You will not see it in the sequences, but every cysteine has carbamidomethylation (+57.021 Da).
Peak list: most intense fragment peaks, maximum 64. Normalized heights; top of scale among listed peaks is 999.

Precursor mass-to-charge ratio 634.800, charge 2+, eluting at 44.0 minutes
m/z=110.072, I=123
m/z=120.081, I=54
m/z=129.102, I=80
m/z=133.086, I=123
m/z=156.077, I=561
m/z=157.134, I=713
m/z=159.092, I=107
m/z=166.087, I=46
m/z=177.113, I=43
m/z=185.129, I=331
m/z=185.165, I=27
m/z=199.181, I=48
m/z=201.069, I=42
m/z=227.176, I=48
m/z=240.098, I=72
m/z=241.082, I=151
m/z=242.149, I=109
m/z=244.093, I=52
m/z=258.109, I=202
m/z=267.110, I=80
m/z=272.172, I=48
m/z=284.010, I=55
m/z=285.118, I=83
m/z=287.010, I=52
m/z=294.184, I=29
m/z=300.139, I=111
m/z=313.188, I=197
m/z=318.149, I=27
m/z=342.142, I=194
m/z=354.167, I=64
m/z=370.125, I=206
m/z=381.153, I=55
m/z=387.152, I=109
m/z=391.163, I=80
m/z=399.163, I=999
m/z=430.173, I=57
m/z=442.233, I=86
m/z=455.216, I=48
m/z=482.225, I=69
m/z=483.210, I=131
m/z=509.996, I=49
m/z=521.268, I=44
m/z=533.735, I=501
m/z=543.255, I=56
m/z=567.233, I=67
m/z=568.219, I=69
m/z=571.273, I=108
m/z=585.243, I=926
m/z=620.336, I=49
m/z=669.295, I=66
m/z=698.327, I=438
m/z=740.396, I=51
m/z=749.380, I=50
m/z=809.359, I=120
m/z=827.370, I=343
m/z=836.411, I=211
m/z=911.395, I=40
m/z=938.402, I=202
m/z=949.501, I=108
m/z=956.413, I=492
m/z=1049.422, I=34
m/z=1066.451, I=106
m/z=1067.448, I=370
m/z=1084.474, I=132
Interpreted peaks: 156.077 (y1); 285.118 (y2); 342.142 (y3); 399.163 (y4); 585.243 (y5); 698.327 (y6); 827.370 (y7); 956.413 (y8); 1084.474 (y9); 185.129 (b2); 313.188 (b3); 442.233 (b4); 571.273 (b5); 267.110 (y2-H2O); 381.153 (y4-H2O); 567.233 (y5-H2O); 809.359 (y7-H2O); 938.402 (y8-H2O); 1067.448 (y9-NH3); 533.735 (y9-H2O++); 157.134 (a2); 240.098 (int. QE-H2O); 242.149 (int. LQ); 244.093 (int. GGE); 258.109 (int. QE); 387.152 (int. QEE); 430.173 (int. WGGE); 110.072 (Imm-H); 159.092 (Imm-W)
Best match: ALQEELWGGEH
ID confidence: confident, 99%
Next best: none found
Calculated monoisotopic mass: 1267.5833 Da
Intensity explained: 76%
Bonds covered: 9 of 10
Measured neutral mass: 1267.585 Da
Stretches of unproven order: A1-L2

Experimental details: The sample was obtained from Homo sapiens. Fragmentation = HCD.